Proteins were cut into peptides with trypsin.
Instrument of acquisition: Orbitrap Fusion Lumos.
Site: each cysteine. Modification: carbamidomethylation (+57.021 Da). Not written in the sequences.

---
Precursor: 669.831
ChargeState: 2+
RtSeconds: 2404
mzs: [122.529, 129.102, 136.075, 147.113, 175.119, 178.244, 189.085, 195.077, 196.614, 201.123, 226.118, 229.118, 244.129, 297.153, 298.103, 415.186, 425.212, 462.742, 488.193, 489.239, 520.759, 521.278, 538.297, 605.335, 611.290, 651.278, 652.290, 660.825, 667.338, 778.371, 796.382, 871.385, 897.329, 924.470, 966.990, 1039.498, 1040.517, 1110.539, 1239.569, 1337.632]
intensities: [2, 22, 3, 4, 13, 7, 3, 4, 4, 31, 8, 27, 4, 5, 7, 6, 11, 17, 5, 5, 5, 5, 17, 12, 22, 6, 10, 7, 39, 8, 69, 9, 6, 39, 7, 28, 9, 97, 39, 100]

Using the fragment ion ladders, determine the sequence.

Precursor m/z 669.831, charge 2+, neutral mass 1337.647 Da.

y ions read from the C-terminal end; the starting point is water plus a proton (19.018):
y1 175.119: +156.101 = R
y3 425.212: +250.093 = a gap consistent with S + Y
y4 538.297: +113.085 = L/I
y5 667.338: +129.041 = E
y6 796.382: +129.044 = E
y7 924.470: +128.088 = K
y8 1039.498: +115.028 = D
y9 1110.539: +71.041 = A
y10 1239.569: +129.030 = E
Delta mass, final y ion to intact peptide (MH+): 99.09 = V

b series, read from the N-terminus, beginning at a proton (1.007):
b2 229.118: +228.111 = a gap consistent with D + L/I, or E + V, or M + P
b ion 415.186: +186.068 = a gap consistent with W, or A + D, or E + G

The steps fix VEADKEEL{250.093}R, where a mass stands for residues that they leave open. L is written for L/I.

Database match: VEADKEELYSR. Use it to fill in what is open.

The gap of 250.093 is YS, calculated 250.095.
Peptide mass: 1337.646 Da (calculated).

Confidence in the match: 0.99
Assigned peaks: 175.119 y1, 425.212 y3, 538.297 y4, 667.338 y5, 796.382 y6, 924.470 y7, 462.742 y7^2, 1039.498 y8, 1110.539 y9, 1239.569 y10, 229.118 b2, 415.186 b4, 521.278 y4-17, 778.371 y6-18, 611.290 y10-18^2, 201.123 a2, 660.825 prec-18^2, 244.129 int DK, 136.075 immonium Y